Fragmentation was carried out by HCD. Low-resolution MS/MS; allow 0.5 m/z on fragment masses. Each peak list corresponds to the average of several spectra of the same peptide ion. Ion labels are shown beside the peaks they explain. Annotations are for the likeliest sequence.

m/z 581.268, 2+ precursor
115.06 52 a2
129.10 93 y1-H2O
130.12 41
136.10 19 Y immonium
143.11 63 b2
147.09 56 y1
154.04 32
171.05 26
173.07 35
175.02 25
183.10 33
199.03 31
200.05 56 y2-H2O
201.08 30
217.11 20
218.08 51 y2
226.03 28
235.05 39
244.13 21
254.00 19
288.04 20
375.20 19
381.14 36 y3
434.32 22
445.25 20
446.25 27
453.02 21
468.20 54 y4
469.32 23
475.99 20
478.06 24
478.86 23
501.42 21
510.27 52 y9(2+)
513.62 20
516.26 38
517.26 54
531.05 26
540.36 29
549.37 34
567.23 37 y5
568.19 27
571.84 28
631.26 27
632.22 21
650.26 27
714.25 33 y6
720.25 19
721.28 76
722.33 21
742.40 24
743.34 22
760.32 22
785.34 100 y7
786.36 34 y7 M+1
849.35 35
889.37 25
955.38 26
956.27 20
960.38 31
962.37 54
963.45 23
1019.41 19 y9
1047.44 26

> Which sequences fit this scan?
AASM(ox)AM(ox)VSYAK
Probability: 99%
Next best: none close